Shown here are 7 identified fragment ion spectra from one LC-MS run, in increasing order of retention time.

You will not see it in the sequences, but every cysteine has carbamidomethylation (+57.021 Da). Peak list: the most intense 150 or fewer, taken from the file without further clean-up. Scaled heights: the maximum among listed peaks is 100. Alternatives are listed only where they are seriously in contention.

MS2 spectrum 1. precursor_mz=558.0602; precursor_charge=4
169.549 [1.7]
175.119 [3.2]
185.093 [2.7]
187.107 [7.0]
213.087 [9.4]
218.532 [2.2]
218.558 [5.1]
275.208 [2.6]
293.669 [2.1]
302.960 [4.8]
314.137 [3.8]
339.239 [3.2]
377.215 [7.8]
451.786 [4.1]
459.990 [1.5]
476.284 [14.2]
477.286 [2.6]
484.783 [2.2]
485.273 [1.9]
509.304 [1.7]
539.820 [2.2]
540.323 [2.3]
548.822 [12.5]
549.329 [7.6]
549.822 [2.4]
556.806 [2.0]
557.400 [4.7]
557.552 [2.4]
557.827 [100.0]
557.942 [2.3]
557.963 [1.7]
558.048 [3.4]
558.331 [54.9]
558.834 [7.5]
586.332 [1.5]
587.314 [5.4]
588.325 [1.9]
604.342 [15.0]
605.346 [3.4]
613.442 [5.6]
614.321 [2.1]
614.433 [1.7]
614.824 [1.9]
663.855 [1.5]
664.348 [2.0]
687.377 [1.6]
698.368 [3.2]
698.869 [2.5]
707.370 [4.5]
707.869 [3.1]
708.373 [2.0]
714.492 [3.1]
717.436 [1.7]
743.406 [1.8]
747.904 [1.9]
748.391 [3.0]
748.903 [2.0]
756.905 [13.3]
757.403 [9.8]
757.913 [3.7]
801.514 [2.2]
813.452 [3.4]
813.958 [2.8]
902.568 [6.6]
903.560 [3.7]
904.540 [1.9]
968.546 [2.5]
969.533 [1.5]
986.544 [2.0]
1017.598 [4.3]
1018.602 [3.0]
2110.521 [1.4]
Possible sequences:
- DVSKEKKPSNNVSVIQVTTR, 90%
Molecular formula: C94H165N29O33
Theoretical neutral mass: 2228.2125 Da
Stretches of unproven order: D1-N11
Identified fragments: 175.12: y1 | 185.09: int(PS) | 187.11: a2 | 293.67: y5-H2O²⁺ | 377.22: y3 | 476.28: y4 | 477.29: y4 iso1 | 586.33: y5-H2O | 587.31: y5-NH3 | 604.34: y5 | 605.35: y5 iso1 | 614.32: b11²⁺ | 614.82: b11²⁺ iso1 | 663.86: b12²⁺ | 698.37: b13-H2O²⁺ | 698.87: b13-H2O²⁺ iso1 | 707.37: b13²⁺ | 707.87: b13²⁺ iso1 | 708.37: b13²⁺ iso2 | 747.90: b14-H2O²⁺ | 748.39: b14-NH3²⁺ | 756.91: b14²⁺ | 757.40: b14²⁺ iso1 | 813.45: b15²⁺ | 813.96: b15²⁺ iso1

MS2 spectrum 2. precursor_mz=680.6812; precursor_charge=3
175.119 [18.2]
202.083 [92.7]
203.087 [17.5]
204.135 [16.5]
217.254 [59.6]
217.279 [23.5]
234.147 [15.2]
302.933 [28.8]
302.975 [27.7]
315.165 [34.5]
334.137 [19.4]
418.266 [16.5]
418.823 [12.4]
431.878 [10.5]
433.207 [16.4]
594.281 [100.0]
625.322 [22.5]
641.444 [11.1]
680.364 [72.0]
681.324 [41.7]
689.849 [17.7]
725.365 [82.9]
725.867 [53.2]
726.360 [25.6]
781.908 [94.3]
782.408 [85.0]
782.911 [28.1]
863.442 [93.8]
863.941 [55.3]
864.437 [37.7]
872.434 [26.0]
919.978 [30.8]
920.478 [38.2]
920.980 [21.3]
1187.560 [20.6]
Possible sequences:
- SNLYIAESTSGRGQCLKR, 90%
Molecular formula: C84H142N28O29S
Theoretical neutral mass: 2039.0218 Da
Stretches of unproven order: S1-N2, S8-K17
Identified fragments: 175.12: y1 | 202.08: b2 | 203.09: b2 iso1 | 315.17: b3 | 625.32: y11²⁺ | 689.85: y12²⁺ | 725.37: y13²⁺ | 725.87: y13²⁺ iso1 | 781.91: y14²⁺ | 782.41: y14²⁺ iso1 | 782.91: y14²⁺ iso2 | 863.44: y15²⁺ | 863.94: y15²⁺ iso1 | 864.44: y15²⁺ iso2 | 919.98: y16²⁺ | 920.48: y16²⁺ iso1 | 920.98: y16²⁺ iso2

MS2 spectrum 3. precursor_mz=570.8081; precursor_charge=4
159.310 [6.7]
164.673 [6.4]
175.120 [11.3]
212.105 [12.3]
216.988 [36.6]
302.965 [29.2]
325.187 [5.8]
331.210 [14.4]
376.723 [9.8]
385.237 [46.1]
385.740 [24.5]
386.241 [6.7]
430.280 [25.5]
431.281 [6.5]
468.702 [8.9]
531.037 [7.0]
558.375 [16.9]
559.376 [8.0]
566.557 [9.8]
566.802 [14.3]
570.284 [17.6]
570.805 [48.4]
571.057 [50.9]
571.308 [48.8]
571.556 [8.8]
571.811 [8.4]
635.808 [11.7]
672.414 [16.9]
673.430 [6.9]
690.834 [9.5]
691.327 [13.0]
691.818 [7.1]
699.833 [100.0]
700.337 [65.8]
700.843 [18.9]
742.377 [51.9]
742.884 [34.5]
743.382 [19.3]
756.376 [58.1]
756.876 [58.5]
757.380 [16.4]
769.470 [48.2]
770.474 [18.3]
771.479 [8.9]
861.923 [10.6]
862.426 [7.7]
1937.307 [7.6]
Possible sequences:
- RPAEDTDRETVAGIPNKVGVR, 90%
Molecular formula: C95H162N32O33
Theoretical neutral mass: 2279.1982 Da
Stretches of unproven order: R1-V11, A12-G13, G19-V20
Identified fragments: 175.12: y1 | 212.11: int(PN) | 325.19: int(IPN) | 331.21: y3 | 376.72: y7-NH3²⁺ | 385.24: y7²⁺ | 385.74: y7²⁺ iso1 | 386.24: y7²⁺ iso2 | 430.28: y4 | 431.28: y4 iso1 | 558.38: y5 | 559.38: y5 iso1 | 566.56: precursor-NH3⁴⁺ | 570.81: precursor⁴⁺ | 571.06: precursor⁴⁺ iso1 | 571.31: precursor⁴⁺ iso2 | 571.56: precursor⁴⁺ iso3 | 635.81: b11²⁺ | 672.41: y6 | 690.83: b13-H2O²⁺ | 691.33: b13-NH3²⁺ | 699.83: b13²⁺ | 700.34: b13²⁺ iso1 | 700.84: b13²⁺ iso2 | 756.38: b14²⁺ | 756.88: b14²⁺ iso1 | 757.38: b14²⁺ iso2 | 769.47: y7 | 770.47: y7 iso1 | 771.48: y7 iso2 | 861.92: b16²⁺ | 862.43: b16²⁺ iso1

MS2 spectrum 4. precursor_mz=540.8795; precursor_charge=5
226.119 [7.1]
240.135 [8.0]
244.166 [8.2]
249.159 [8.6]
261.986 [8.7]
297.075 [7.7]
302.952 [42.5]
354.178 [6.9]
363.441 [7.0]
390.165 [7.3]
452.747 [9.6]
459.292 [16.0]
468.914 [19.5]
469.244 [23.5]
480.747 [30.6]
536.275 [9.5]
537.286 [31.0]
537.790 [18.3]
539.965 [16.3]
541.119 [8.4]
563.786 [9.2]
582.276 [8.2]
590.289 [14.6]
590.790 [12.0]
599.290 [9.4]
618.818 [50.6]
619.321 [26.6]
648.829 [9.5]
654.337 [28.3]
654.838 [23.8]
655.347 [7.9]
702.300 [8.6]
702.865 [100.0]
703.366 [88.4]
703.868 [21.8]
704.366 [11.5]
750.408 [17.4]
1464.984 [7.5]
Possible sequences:
- QKNDEKTPQGAVPAYLLDREGQSR, 90%
Molecular formula: C114H186N36O40
Theoretical neutral mass: 2699.3627 Da
Stretches of unproven order: Q1-A11, L17-R24
Identified fragments: 226.12: int(PQ) | 240.14: b2-NH3 | 354.18: b3-NH3 | 468.91: y12³⁺ | 469.24: y12³⁺ iso1 | 480.75: y8²⁺ | 537.29: y9²⁺ | 537.79: y9²⁺ iso1 | 590.29: b11-H2O²⁺ | 590.79: b11-H2O²⁺ iso1 | 599.29: b11²⁺ | 618.82: y10²⁺ | 619.32: y10²⁺ iso1 | 648.83: b12²⁺ | 654.34: y11²⁺ | 654.84: y11²⁺ iso1 | 702.87: y12²⁺ | 703.37: y12²⁺ iso1 | 703.87: y12²⁺ iso2 | 704.37: y12²⁺ iso3

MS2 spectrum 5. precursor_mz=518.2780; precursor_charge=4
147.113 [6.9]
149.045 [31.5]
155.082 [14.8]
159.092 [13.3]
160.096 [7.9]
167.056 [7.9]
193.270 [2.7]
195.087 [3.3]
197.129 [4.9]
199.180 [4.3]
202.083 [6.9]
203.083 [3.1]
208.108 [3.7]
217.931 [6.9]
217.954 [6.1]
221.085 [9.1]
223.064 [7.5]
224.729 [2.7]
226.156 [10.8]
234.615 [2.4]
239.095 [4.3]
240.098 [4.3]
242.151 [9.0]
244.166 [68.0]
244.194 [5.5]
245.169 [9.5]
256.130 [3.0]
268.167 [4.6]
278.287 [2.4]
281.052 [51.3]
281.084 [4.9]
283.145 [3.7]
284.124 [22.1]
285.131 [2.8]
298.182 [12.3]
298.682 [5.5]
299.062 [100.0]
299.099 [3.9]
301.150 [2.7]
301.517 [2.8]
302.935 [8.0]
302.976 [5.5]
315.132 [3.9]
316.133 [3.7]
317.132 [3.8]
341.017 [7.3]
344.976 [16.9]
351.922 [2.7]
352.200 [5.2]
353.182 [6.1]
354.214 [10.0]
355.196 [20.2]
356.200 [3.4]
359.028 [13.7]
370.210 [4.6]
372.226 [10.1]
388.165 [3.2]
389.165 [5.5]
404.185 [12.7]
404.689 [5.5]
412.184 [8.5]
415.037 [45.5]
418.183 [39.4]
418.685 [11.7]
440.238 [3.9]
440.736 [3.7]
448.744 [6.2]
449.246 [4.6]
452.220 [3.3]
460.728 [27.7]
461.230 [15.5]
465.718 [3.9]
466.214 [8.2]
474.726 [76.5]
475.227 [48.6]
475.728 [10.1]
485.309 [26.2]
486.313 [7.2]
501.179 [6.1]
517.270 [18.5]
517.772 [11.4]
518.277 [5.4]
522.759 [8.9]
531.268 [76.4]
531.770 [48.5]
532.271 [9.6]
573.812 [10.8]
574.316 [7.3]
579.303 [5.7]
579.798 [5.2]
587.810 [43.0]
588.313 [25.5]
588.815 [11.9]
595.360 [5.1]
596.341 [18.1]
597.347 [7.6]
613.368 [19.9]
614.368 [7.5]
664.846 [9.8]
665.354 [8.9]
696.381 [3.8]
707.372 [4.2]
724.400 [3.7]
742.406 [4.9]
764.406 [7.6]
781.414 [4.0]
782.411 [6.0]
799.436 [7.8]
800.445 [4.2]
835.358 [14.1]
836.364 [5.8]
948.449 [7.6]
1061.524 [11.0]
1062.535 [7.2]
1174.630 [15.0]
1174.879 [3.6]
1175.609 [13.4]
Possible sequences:
- GNGHFQGHLLLPGEQIQPK, 99%
Molecular formula: C93H144N28O26
Theoretical neutral mass: 2069.0807 Da
Stretches of unproven order: G1-H8
Identified fragments: 147.11: y1 | 155.08: int(PG) | 195.09: int(GH) | 226.16: y2-H2O | 242.15: int(QI) | 244.17: y2 | 245.17: y2 iso1 | 268.17: int(LPG) | 284.12: int(PGE) | 315.13: int(GEQ) | 354.21: y3-H2O | 355.20: y3-NH3 | 356.20: y3-NH3 iso1 | 370.21: int(QIQ) | 372.23: y3 | 412.18: int(PGEQ) | 418.18: b8²⁺ | 418.69: b8²⁺ iso1 | 440.24: y8-NH3²⁺ | 440.74: y8-NH3²⁺ iso1 | 448.74: y8²⁺ | 449.25: y8²⁺ iso1 | 465.72: b9-H2O²⁺ | 466.21: b9-NH3²⁺ | 474.73: b9²⁺ | 475.23: b9²⁺ iso1 | 475.73: b9²⁺ iso2 | 485.31: y4 | 486.31: y4 iso1 | 518.28: precursor⁴⁺ | 522.76: b10-NH3²⁺ | 531.27: b10²⁺ | 531.77: b10²⁺ iso1 | 532.27: b10²⁺ iso2 | 579.30: b11-NH3²⁺ | 587.81: b11²⁺ | 588.31: b11²⁺ iso1 | 588.82: b11²⁺ iso2 | 596.34: y5-NH3 | 597.35: y5-NH3 iso1 | 613.37: y5 | 614.37: y5 iso1 | 664.85: b13²⁺ | 665.35: b13²⁺ iso1 | 724.40: y6-H2O | 742.41: y6 | 781.41: y7-H2O | 782.41: y7-NH3 | 799.44: y7 | 800.45: y7 iso1 | 835.36: b8 | 836.36: b8 iso1 | 948.45: b9 | 1061.52: b10 | 1062.54: b10 iso1 | 1174.63: b11

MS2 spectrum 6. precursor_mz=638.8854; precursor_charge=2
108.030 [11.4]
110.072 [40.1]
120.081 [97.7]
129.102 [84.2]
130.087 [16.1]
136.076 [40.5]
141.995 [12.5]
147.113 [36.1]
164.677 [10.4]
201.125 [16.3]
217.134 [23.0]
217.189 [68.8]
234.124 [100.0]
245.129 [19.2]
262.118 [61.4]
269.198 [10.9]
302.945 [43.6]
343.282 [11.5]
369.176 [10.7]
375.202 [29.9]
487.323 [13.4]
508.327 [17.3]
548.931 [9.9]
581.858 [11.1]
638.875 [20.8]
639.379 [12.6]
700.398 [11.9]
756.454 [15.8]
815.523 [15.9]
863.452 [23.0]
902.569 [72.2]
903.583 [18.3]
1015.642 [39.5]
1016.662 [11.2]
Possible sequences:
- NFLSSLKGGLLK, 99%
Molecular formula: C59H101N15O16
Theoretical neutral mass: 1275.7551 Da
Stretches of unproven order: S5-K7, G8-L11
Identified fragments: 120.08: immonium F | 129.10: y1-H2O | 130.09: y1-NH3 | 147.11: y1 | 201.13: int(LS) | 234.12: a2 | 262.12: b2 | 375.20: b3 | 487.32: y5 | 508.33: y10²⁺ | 581.86: y11²⁺ | 815.52: y8 | 902.57: y9 | 1015.64: y10

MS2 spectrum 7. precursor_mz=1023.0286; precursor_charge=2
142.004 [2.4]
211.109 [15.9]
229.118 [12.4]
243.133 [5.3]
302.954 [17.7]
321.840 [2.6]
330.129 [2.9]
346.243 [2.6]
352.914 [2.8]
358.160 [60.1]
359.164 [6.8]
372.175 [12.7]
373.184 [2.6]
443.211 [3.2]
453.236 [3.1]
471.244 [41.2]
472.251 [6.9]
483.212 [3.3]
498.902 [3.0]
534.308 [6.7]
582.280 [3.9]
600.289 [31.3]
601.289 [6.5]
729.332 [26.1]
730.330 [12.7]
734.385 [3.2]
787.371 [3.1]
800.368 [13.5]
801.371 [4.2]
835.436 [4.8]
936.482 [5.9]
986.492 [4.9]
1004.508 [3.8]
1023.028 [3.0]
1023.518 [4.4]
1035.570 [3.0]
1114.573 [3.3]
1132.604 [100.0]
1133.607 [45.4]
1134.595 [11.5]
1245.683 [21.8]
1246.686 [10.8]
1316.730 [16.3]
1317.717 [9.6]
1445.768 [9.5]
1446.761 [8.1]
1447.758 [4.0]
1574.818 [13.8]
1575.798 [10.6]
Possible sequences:
- [+42.0106]-SVELEEALPVTTAEGMAKK, 99%
Molecular formula: C88H149N21O32S
Theoretical neutral mass: 2044.0398 Da
Stretches of unproven order: S1-V2, P9-V10, A13-E14, G15-M16, A17-K19
Identified fragments: 211.11: b2-H2O | 229.12: b2 | 243.13: int(EL) | 330.13: int(EEA) | 346.24: y3 | 358.16: b3 | 359.16: b3 iso1 | 372.18: int(ELE) | 443.21: int(LEEA) | 453.24: b4-H2O | 471.24: b4 | 472.25: b4 iso1 | 534.31: y5 | 582.28: b5-H2O | 600.29: b5 | 601.29: b5 iso1 | 729.33: b6 | 730.33: b6 iso1 | 734.39: y7 | 800.37: b7 | 801.37: b7 iso1 | 835.44: y8 | 936.48: y9 | 1023.03: precursor²⁺ | 1132.60: y11 | 1133.61: y11 iso1 | 1245.68: y12 | 1246.69: y12 iso1 | 1316.73: y13 | 1445.77: y14 | 1446.76: y14 iso1 | 1447.76: y14 iso2 | 1574.82: y15

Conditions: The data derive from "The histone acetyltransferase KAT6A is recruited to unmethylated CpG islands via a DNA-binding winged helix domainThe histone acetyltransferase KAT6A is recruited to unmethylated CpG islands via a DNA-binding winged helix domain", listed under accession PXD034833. Taxonomy: Homo sapiens. Affinity purification–mass spectrometry to identify interaction partners of the histone acetyltransferase KAT6A. FLAG-HA-tagged wild-type KAT6A, a winged helix WH1 KQ-AA DNA-binding mutant and a FLAG-HA-GFP control were stably expressed in HEK293 cells and immunoprecipitated, in biological triplicates. The sample: strain: HEK293; material: cells; extract: FLAG immunoprecipitation. The proteins had been digested by trypsin. Fragment spectra were generated by HCD and measured on Q Exactive HF.